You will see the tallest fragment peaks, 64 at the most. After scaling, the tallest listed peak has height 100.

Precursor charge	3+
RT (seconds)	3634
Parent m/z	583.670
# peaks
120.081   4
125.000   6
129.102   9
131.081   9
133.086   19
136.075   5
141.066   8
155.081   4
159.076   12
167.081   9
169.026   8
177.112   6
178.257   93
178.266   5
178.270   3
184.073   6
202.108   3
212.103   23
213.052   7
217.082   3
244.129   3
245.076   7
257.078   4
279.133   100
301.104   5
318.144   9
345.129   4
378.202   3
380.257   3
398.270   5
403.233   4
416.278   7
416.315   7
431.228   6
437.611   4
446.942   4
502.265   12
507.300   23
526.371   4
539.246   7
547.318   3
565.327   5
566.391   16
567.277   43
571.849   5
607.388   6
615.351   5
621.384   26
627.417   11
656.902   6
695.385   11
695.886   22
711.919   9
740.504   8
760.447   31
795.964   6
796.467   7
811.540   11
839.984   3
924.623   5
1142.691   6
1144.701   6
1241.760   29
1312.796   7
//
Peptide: ASAPGYLAITKKVAVPY (90%)
Elemental formula: C83H133N19O22
Monoisotopic mass: 1747.9873 Da
Bond coverage: 5 of 16
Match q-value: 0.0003
From protein: Carboxypeptidase E (CPE, P16870)
Protein's organism: Homo sapiens
Order not fixed by the main ion series: A1-S2, G5-A14, P16-Y17
Identified fragments: 131.081 -> a(2), 136.075 -> imm(Y), 141.066 -> b(2)-H2O, 159.076 -> b(2), 212.103 -> b(3)-H2O, 279.133 -> y(2), 318.144 -> PGY internal, 378.202 -> y(3), 431.228 -> y(4)-H2O, 502.265 -> PGYLA internal, 507.300 -> y(14)+++, 615.351 -> PGYLAI internal, 711.919 -> y(13)++, 760.447 -> y(14)++, 795.964 -> y(15)++, 796.467 -> y(15)++ 13C

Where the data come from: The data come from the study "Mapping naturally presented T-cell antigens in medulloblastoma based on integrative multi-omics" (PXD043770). Sample origin: Homo sapiens. Immunopeptidomics atlas of medulloblastoma: HLA class I and class II peptides were immunoprecipitated from tumors of patients and sequenced by LC-MS/MS to find tumor-associated antigens, compared against a benign immunopeptidome database and integrated with transcriptomic and epigenetic data. Each tumor gives HLA class I and, for some, class II eluates, often with repeated injections. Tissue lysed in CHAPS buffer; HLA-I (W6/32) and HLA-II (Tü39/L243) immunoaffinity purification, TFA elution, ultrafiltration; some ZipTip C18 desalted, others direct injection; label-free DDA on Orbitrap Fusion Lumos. Recorded for this sample: material: brain tumor tissue; clinical group: medulloblastoma; extract: HLA class II immunoprecipitation (Tü39 and L243). No digest: the peptides were measured without adding a protease. MS/MS on Orbitrap Fusion Lumos, fragmentation by HCD.